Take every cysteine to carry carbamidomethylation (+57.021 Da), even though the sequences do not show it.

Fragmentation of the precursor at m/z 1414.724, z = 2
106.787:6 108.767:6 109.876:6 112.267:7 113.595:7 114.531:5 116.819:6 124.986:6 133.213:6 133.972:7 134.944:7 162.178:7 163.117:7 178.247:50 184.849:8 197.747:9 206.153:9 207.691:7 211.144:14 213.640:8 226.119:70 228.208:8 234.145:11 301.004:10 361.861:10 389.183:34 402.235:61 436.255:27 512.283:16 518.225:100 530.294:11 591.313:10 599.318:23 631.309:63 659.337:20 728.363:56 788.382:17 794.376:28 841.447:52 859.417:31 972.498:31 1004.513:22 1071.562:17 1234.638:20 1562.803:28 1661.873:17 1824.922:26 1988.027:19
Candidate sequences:
1) [Delta:H(2)C(2)]-LAPQYELYYVTNLYVIAEEQPASK (prob. 90%)
Mods: an acetaldehyde adduct on the N-terminus | Intensity explained: 77% | Cleavages seen: 17 of 23 | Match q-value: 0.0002 | Measured neutral mass: 2827.433 Da | Order not shown by the fragments: L1-A2, P3-Q4, T11-L13, P21-A22, S23-K24
Labelled peaks:
b2 211.144
internal PQ 226.119
y2 234.145
internal PQY 389.183
y4 402.235
b4 436.255
y5-H2O 512.283
internal PQYE 518.225
y5 530.294
b5 599.318
internal PQYEL 631.309
y6 659.337
b6 728.363
y7 788.382
internal PQYELY 794.376
b7 841.447
y8 859.417
y9 972.498
b8 1004.513
y10 1071.562
y11 1234.638
y14 1562.803
y15 1661.873
y16 1824.922

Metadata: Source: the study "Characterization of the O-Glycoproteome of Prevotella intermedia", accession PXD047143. Biological source: Prevotella intermedia ATCC 25611 = DSM 20706. Conditions of this sample: strain: ATCC 25611. Proteolysis was carried out with trypsin. Instrument used: Orbitrap Fusion Lumos.